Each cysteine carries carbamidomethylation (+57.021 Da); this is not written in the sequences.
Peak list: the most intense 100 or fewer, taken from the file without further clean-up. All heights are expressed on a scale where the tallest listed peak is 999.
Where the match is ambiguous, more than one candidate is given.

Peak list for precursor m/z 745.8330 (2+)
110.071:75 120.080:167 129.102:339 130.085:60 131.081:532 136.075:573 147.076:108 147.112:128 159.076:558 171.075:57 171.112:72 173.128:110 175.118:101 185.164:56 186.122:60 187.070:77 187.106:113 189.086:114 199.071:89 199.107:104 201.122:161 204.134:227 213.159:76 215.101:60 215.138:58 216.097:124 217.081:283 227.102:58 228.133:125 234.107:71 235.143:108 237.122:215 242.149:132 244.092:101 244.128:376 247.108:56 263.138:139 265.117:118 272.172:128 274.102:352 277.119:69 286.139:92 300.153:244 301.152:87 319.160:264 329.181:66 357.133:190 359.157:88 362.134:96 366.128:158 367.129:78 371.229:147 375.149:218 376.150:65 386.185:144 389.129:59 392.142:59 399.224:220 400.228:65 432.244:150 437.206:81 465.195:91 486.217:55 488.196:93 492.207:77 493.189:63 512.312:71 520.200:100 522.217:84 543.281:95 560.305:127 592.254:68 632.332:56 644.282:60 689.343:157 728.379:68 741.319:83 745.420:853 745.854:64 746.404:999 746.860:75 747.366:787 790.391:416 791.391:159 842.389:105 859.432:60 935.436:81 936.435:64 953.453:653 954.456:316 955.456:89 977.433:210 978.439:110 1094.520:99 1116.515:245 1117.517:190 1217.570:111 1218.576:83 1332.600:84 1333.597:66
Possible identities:
  SADTYYTEQIDGK | 99%
PTMs: none
Formula: C64H95N15O26
Monoisotopic mass: 1489.6573 Da
Residues whose order the peaks leave open: S1-A2
Annotated peaks:
  129.10 y1-H2O+
  130.09 y1-NH3+
  131.08 a2+
  136.08 immonium Y
  147.11 y1+
  159.08 b2+
  186.12 y2-H2O+
  187.07 int(AD)
  187.11 y2-NH3+
  189.09 int(DT-CO)
  199.07 int(DT-H2O)
  204.13 y2+
  217.08 int(DT)
  237.12 int(TY-CO)
  242.15 int(QI)
  247.11 int(TY-H2O)
  265.12 int(TY)
  274.10 b3+
  286.14 int(IDG)
  301.15 y3-H2O+
  319.16 y3+
  359.16 int(TEQ)
  375.15 b4+
  376.15 b4+ isotope
  432.24 y4+
  486.22 int(EQID)
  520.20 b5-H2O+
  522.22 int(YTEQ)
  543.28 y5-NH3+
  560.31 y5+
  689.34 y6+
  790.39 y7+
  791.39 y7+ isotope
  935.44 y8-H2O+
  936.44 y8-H2O+ isotope
  953.45 y8+
  954.46 y8+ isotope
  955.46 y8+ 2nd isotope
  1116.52 y9+
  1117.52 y9+ isotope
  1217.57 y10+
  1218.58 y10+ isotope
  1332.60 y11+
  1333.60 y11+ isotope

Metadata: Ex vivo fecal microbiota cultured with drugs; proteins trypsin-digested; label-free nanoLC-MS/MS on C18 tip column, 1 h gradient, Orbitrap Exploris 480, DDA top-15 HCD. Digestion enzyme: trypsin. The fragmentation method was HCD, and the measurements were made on Orbitrap Exploris 480.